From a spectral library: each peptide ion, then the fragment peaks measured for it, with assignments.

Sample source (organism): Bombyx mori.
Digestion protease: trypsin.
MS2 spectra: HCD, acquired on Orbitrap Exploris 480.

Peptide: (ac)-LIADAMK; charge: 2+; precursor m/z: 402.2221
86.0966,"0.42" immonium L/I
102.0552,"0.08"
104.0531,"0.06" immonium M
110.0966,"0.02"
116.0707,"0.02"
120.0810,"0.08"
127.0867,"0.01"
128.1073,"1.00" a1
129.0663,"0.12"
129.1003,"0.09"
130.0866,"0.07" y1-17
133.0435,"0.02"
136.0761,"0.04"
141.1025,"0.02"
147.0773,"0.04"
147.1131,"0.16" y1
158.0928,"0.02"
175.1194,"0.15"
177.1023,"0.01"
181.0615,"0.04"
183.1499,"0.02"
185.1289,"0.03" int. IA
187.0715,"0.02" int. AD
195.1858,"0.02"
199.0715,"0.02"
199.1811,"0.02"
211.1437,"0.02"
218.1499,"0.02"
223.1811,"0.02"
227.1759,"0.04"
229.1539,"0.03"
233.1649,"0.02"
239.1402,"0.02"
240.1376,"0.02"
241.1916,"0.20" a2
244.0745,"0.03"
244.1656,"0.03"
246.1276,"0.02"
258.1094,"0.13" int. ADA
262.0862,"0.02"
269.1869,"0.03" b2
271.1773,"0.05"
272.0701,"0.03"
278.1537,"0.10" y2
288.2034,"0.06"
290.0809,"0.04"
300.1567,"0.03" int. IAD
313.1528,"0.03"
349.1912,"0.11" y3
371.1937,"0.03" int. IADA
455.2530,"0.03" b4
464.2188,"0.05" y4
474.3072,"0.02"
475.3073,"0.03"
514.3730,"0.24"
535.2558,"0.25" y5
544.2798,"0.01"
545.3461,"0.04"
546.3443,"0.12"
551.2950,"0.02"
646.3852,"0.02"
647.3934,"0.10"
648.3360,"0.10" y6
674.4010,"0.05"
Confidence in the match: 90%

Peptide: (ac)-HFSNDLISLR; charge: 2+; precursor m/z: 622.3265
129.1024,"0.02"
130.0866,"0.02"
134.0714,"0.06"
136.0755,"0.06"
147.1130,"0.02"
152.0823,"1.00" a1
158.0934,"0.03" y1-17
162.0923,"0.02"
173.1286,"0.02" int. IS-28
175.1194,"0.17" y1
180.0776,"0.14" b1
185.0923,"0.02"
201.1239,"0.02" int. IS
203.1035,"0.01"
228.2815,"0.02"
235.1091,"0.02" int. FS
236.1198,"0.07"
253.1442,"0.05"
268.1080,"0.02"
271.1790,"0.02" y2-17
281.1404,"0.47"
281.1799,"0.02"
284.1254,"0.02"
288.2040,"0.02" y2
299.1506,"0.20" a2
309.1353,"0.17" b2-18
317.1103,"0.03" int. SND
323.1710,"0.01"
327.1461,"0.24" b2
358.2089,"0.04" y3-17
375.2365,"0.07" y3
391.1992,"0.02"
396.1689,"0.04" b3-18
402.1977,"0.01"
430.1940,"0.04" int. SNDL
464.1777,"0.02" int. FSND
488.3214,"0.04" y4
587.3505,"0.03"
595.8090,"0.02"
601.4047,"0.23" y5
604.3186,"0.05"
604.8160,"0.06"
613.3210,"0.25" parent-18^2
625.2405,"0.03" b5-18
643.2513,"0.04" b5
716.4340,"0.06" y6
756.3328,"0.04" b6
813.4408,"0.01"
830.4756,"0.10" y7
841.4381,"0.02"
869.4191,"0.02" b7
899.4982,"0.04" y8-18
900.4810,"0.05" y8-17
917.5072,"0.95" y8
920.4285,"0.01"
937.5114,"0.04"
938.4814,"0.02"
1046.5623,"0.03" y9-18
1047.5508,"0.04" y9-17
1064.5756,"0.56" y9
1064.8662,"0.02"
1075.5687,"0.01"
1106.5813,"0.02"
1143.5764,"0.02"
Confidence in the match: 85%

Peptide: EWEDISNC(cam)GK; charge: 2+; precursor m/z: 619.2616
129.1025,"1.00" y1-18
130.0655,"0.12"
130.0862,"0.03" y1-17
132.0812,"0.05"
133.0434,"0.06" immonium C(cam)
136.0760,"0.10"
141.1027,"0.05"
147.1127,"0.06" y1
157.0612,"0.13"
159.0920,"0.04" immonium W
175.1196,"0.13"
186.1239,"0.11" y2-18
187.0873,"0.04"
197.1288,"0.04"
197.1655,"0.02"
201.1237,"0.03"
204.1346,"0.07" y2
214.1551,"0.04"
225.1605,"0.02"
227.0644,"0.03"
242.1866,"0.07"
245.0761,"0.05"
261.1558,"0.02"
265.1183,"0.02"
270.1247,"0.18"
276.1681,"0.06"
280.1092,"0.06"
288.1356,"0.11" a2
298.1193,"0.18" b2-18
316.1288,"0.03" b2
320.1603,"0.03"
322.1889,"0.02"
352.2000,"0.04"
359.2439,"0.03"
364.1655,"0.11" y3
405.2495,"0.02"
427.1621,"0.04" b3-18
458.3103,"0.04"
478.2095,"0.07" y4
520.2881,"0.04"
542.1940,"0.03" b4-18
548.2154,"0.03" y5-17
553.7975,"0.03"
561.8040,"0.04"
562.3066,"0.14"
565.2413,"0.26" y5
588.3609,"0.02"
601.3505,"0.03"
678.3264,"0.09" y6
701.3953,"0.05"
702.3993,"0.09"
793.3528,"0.15" y7
796.3647,"0.03"
830.4389,"0.04"
831.4422,"0.12"
832.4455,"0.15"
835.3386,"0.03"
904.3862,"0.05" y8-18
922.3950,"0.14" y8
938.5455,"0.14"
993.4983,"0.07"
994.5054,"0.34"
995.5137,"0.70"
1108.4978,"0.02"
Confidence in the match: 99%

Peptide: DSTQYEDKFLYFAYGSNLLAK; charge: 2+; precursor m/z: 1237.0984
175.1194,"0.16"
200.1401,"0.21" y2-18
203.0668,"0.27" b2
212.1034,"0.20" int. TQ-18
218.1506,"0.96" y2
226.1196,"0.14"
230.1143,"0.50" int. TQ
244.1304,"0.21" int. DK
268.0936,"0.34"
286.1042,"0.60" b3-18
292.1302,"0.16" int. QY
303.1311,"0.19"
321.1419,"0.23"
331.2350,"0.70" y3
372.1891,"0.23" int. GSNL
396.1518,"0.18"
408.1409,"0.14" int. YED
414.1630,"0.49" b4-18
422.1665,"0.17" int. YGSN
432.1738,"0.56" b4
444.3193,"0.32" y4
535.2526,"0.18"
536.2350,"0.18" int. YEDK
558.3640,"0.25" y5
567.2413,"0.14" a5
577.2261,"0.14" b5-18
595.2380,"0.52" b5
606.2889,"0.17"
645.3982,"0.23" y6
695.8150,"0.14" b11^2
702.4218,"0.73" y7
724.2786,"0.23" b6
769.3516,"0.16" b12^2
796.3881,"0.26"
804.8688,"0.15" b13^2
805.3755,"0.22" b13^2 13C
839.2977,"0.21"
865.4826,"0.69" y8
916.4217,"0.14"
936.5211,"0.77" y9
959.4554,"0.16"
967.4061,"0.14" b8
1071.9946,"0.19" b18^2
1083.5872,"0.84" y10
1086.4824,"0.14" a9
1096.4604,"0.33" b9-18
1114.4725,"0.77" b9
1177.5709,"0.15"
1219.5887,"0.15"
1227.5593,"0.67" b10
1228.1166,"0.14"
1228.5823,"0.67" parent-17^2
1246.6521,"1.00" y11
1359.7385,"0.66" y12
1390.6246,"0.44" b11
1506.8049,"0.68" y13
1537.6854,"0.23" b12
1608.7312,"0.31" b13
1634.9050,"0.26" y14
1749.9402,"0.28" y15
1750.9161,"0.29"
1771.7993,"0.13" b14
1878.9728,"0.26" y16
2042.0497,"0.18" y17
Confidence in the match: 99%

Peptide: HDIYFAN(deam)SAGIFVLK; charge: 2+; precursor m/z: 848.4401
157.1336,"0.05"
159.0919,"0.08"
171.1131,"0.07" int. GI
175.1195,"0.06"
181.1099,"0.12"
201.1239,"0.06" int. DI-28
216.0979,"0.04" int. SAG
217.1369,"0.07"
219.1508,"0.04" int. FV-28
229.1189,"0.05" int. DI
235.0834,"0.06" b2-18
242.1509,"0.32" int. AGI
242.1861,"0.05" y2-18
244.1658,"0.06"
247.1439,"0.05" int. FV
253.0938,"1.00" b2
260.1975,"0.24" y2
311.1738,"0.12"
313.1880,"0.05"
318.1827,"0.04" int. GIF
327.2402,"0.10"
329.1837,"0.09" int. SAGI
338.1833,"0.05" a3
348.1675,"0.34" b3-18
353.2229,"0.06"
355.2361,"0.11"
359.2664,"0.09" y3
366.1783,"0.43" b3
370.2117,"0.04"
384.2260,"0.05"
424.2577,"0.19"
444.2079,"0.04"
476.2545,"0.08"
483.3017,"0.06"
494.2611,"0.04"
501.2469,"0.10" a4
501.7243,"0.05" b9-18^2
506.3359,"0.19" y4
529.2421,"0.24" b4
539.2393,"0.07" b10^2
552.3174,"0.11"
570.3248,"0.07"
591.2827,"0.05"
648.3138,"0.07" a5
662.3187,"0.05"
676.3040,"0.15" b5
676.4387,"0.06" y6
690.3437,"0.04"
747.3381,"0.13"
747.4802,"0.04" y7
834.5131,"0.22" y8
862.3742,"0.08" b7
949.5583,"0.18"
950.5197,"0.05"
1020.5894,"0.18"
1077.4689,"0.29" b10
1162.5616,"0.05" a11
1167.6458,"0.19" y11
1190.5529,"0.24" b11
1330.7064,"0.20" y12
1337.6182,"0.14" b12
1436.6896,"0.07" b13
1443.7948,"0.10" y13
1558.8231,"0.08" y14
Confidence in the match: 99%